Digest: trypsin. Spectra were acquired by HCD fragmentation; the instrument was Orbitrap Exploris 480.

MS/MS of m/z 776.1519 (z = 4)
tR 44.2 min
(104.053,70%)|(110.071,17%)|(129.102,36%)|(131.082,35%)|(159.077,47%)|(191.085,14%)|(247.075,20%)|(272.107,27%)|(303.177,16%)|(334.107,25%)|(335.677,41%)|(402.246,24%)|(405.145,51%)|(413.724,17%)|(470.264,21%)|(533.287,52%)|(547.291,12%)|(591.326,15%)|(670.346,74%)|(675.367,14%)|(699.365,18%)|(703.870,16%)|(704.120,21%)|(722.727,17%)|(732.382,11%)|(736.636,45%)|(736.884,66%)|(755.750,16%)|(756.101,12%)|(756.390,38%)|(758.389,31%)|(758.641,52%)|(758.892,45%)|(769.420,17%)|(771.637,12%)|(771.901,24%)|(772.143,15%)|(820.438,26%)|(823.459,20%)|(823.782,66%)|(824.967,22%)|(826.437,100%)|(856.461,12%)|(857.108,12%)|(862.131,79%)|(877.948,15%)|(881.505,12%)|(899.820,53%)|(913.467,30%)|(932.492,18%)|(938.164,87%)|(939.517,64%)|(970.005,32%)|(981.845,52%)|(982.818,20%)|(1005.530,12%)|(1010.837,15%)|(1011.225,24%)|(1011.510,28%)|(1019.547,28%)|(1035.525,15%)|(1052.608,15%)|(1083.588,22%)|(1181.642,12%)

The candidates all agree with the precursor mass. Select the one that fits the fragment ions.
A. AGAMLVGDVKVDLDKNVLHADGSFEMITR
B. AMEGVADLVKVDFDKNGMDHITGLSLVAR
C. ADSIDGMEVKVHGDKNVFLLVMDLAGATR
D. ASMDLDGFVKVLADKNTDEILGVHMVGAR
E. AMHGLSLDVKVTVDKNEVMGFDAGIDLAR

Option D: ASMDLDGFVKVLADKNTDEILGVHMVGAR. Matched b and y fragment ions: 1 for A, 3 for B, 1 for C, 33 for D and 1 for E.

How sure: 0.99
Peak assignments: y3 at 303.18, y4 at 402.25, y5 at 533.29, y6 at 670.35, y6++ at 335.68, y7 at 769.42, y8 at 826.44, y8++ at 413.72, y9 at 939.52, y9++ at 470.26, y10 at 1052.61, y11 at 1181.64, y11++ at 591.33, y13++ at 699.37, y14++ at 756.39, y15++ at 820.44, y15+++ at 547.29, y16++ at 877.95, y17++ at 913.47, y18++ at 970.01, y19++ at 1019.55, y20++ at 1083.59, y20+++ at 722.73, y21+++ at 755.75, y23+++ at 823.78, y24+++ at 862.13, y25+++ at 899.82, y26+++ at 938.16, y26++++ at 703.87, y27+++ at 981.85, y27++++ at 736.64, y28+++ at 1010.84, y28++++ at 758.39, b2 at 159.08, b4 at 405.15, b24+++ at 857.11, b3-H2O at 272.11, a2 at 131.08, prec-H2O++++ at 771.64, prec-NH3++++ at 771.90, int MD at 247.08, int SMD at 334.11, immonium M at 104.05, immonium H at 110.07, y26++++ isotope at 704.12, y27++++ isotope at 736.88, y28++++ isotope at 758.64, y28++++ 2nd isotope at 758.89